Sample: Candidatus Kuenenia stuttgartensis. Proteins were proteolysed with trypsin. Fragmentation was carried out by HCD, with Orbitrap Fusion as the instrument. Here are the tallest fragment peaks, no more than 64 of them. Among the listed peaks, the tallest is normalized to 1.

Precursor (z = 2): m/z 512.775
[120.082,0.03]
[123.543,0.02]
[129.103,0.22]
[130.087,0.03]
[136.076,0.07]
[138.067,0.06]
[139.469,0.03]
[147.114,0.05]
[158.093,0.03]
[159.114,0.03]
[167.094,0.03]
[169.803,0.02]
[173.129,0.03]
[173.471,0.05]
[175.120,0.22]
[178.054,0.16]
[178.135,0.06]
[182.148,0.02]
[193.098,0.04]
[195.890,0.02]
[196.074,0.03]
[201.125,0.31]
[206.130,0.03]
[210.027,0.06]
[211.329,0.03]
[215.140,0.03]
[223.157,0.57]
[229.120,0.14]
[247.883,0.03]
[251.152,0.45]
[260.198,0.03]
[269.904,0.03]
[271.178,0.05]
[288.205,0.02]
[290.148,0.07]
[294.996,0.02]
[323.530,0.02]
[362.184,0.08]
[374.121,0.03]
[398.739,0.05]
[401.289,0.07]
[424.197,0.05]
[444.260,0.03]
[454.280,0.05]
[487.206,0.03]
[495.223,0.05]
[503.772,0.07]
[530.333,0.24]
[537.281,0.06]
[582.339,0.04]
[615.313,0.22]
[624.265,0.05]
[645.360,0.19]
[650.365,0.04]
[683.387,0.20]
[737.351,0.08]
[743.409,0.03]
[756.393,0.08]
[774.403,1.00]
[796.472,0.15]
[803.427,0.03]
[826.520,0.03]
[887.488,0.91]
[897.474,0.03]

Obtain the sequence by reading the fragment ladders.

A neutral mass of 1023.535 Da follows from the precursor at m/z 512.775 with charge 2+.

y ions read from the C-terminal end; the starting point is water plus a proton (19.018):
y1 175.120: +156.102 = R
y2 288.205: +113.085 = L/I
y3 401.289: +113.084 = L/I
y4 530.333: +129.044 = E
y5 645.360: +115.027 = D
y6 774.403: +129.043 = E
y7 887.488: +113.085 = L/I
End of the y ladder to MH+: 137.05 = H

The b-ion series, read from the N-terminus, with a start of 1.007 (one proton):
b2 251.152: +250.145 = a gap that fits H + L/I (order open)
b4 495.223: +244.071 = a gap that fits D + E, or M(+15.99) + P (order open)
b5 624.265: +129.042 = E
b6 737.351: +113.086 = L/I
Remainder from the last b ion to MH+ minus water: 269.18 = a gap that fits L/I + R (order open)

Peptide matched to the spectrum: HLEDEIIR, computed mass 1023.535 Da. Caveat: nothing in these steps tells L from I.

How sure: confident
Peak identities: y_1-NH3 = 158.093 | y_1 = 175.120 | a_2 = 223.157 | b_2 = 251.152 | y_2-NH3 = 271.178 | y_2 = 288.205 | b_3-H2O = 362.184 | int(EDE) = 374.121 | y_3 = 401.289 | int(LEDE) = 487.206 | b_4 = 495.223 | prec-H2O²⁺ = 503.772 | y_4 = 530.333 | b_5 = 624.265 | y_5 = 645.360 | b_6 = 737.351 | y_6-H2O = 756.393 | y_6 = 774.403 | y_7 = 887.488